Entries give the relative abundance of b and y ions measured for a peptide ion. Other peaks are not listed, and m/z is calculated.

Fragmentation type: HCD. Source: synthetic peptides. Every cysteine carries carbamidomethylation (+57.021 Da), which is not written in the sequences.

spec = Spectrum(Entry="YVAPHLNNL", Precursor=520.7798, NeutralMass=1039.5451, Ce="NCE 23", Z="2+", mass=np.array([132.102, 246.145, 263.139, 334.176, 455.233, 473.272, 610.331, 681.372, 707.383, 778.421, 795.415, 877.489, 909.458]), int=np.array([5, 3, 44, 8, 6, 2, 8, 3, 24, 100, 7, 9, 6]), assignment=["y1", "y2", "b2", "b3", "b8++", "y4", "y5", "b6", "y6", "y7", "b7", "y8", "b8"])

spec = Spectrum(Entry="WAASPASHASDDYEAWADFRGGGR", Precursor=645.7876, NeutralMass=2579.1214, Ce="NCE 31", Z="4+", mass=np.array([175.119, 258.124, 289.162, 325.180, 329.161, 346.183, 382.694, 416.193, 418.212, 440.209, 511.252, 546.770, 611.292, 637.279, 649.353, 666.289, 689.968, 692.823, 722.319, 745.656, 750.337, 751.330, 764.380, 775.009, 798.688, 802.677, 807.850, 835.417, 851.366, 886.885, 955.414, 998.930, 1034.449, 1082.975, 1126.491]), int=np.array([7, 37, 1, 68, 11, 5, 4, 2, 3, 1, 7, 24, 7, 29, 13, 21, 9, 28, 100, 10, 20, 44, 2, 30, 33, 1, 11, 2, 49, 57, 18, 14, 8, 8, 2]), assignment=["y1", "b2", "y3", "y6++", "b3", "y4", "y7++", "b4", "y8++", "b9++", "y9++", "y10++", "y11++", "y17+++", "y6", "y18+++", "y19+++", "y12++", "y20+++", "b20+++", "y13++", "y21+++", "y7", "y22+++", "y23+++", "b23+++", "y14++", "y8", "y15++", "y16++", "y17++", "y18++", "y19++", "y20++", "y21++"])

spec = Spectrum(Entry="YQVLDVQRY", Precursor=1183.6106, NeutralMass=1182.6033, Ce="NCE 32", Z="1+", mass=np.array([292.129, 338.182, 391.198, 466.241, 504.282, 565.309, 619.309, 680.336, 718.377, 793.420, 892.489, 1002.537, 1020.547]), int=np.array([36, 6, 27, 9, 4, 100, 17, 9, 9, 3, 3, 17, 100]), assignment=["b2", "y2", "b3", "y3", "b4", "y4", "b5", "y5", "b6", "y6", "y7", "b8", "y8"])

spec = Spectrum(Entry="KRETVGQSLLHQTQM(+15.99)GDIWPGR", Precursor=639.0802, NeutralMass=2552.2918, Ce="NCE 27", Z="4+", mass=np.array([165.100, 175.119, 232.140, 258.140, 314.682, 329.193, 400.225, 443.741, 459.925, 474.224, 493.607, 500.283, 515.273, 536.294, 556.825, 585.305, 604.312, 614.362, 625.354, 628.357, 642.655, 689.383, 739.907, 743.383, 799.442, 800.405, 803.937, 834.420, 877.936, 905.965, 947.440, 963.479, 1020.010, 1020.021]), int=np.array([11, 16, 5, 10, 7, 100, 8, 6, 4, 4, 8, 11, 89, 17, 4, 20, 5, 10, 15, 40, 42, 6, 24, 20, 5, 23, 37, 5, 14, 5, 8, 51, 17, 17]), assignment=["y3++", "y1", "y2", "y4++", "y5++", "y3", "b7++", "b8++", "b12+++", "y8++", "b13+++", "b9++", "y4", "b14+++", "b10++", "b15+++", "b16+++", "b5", "b11++", "y5", "b17+++", "b12++", "b13++", "y6", "b7", "y7", "b14++", "y14++", "y15++", "b16++", "y8", "b17++", "y18++", "b18++"])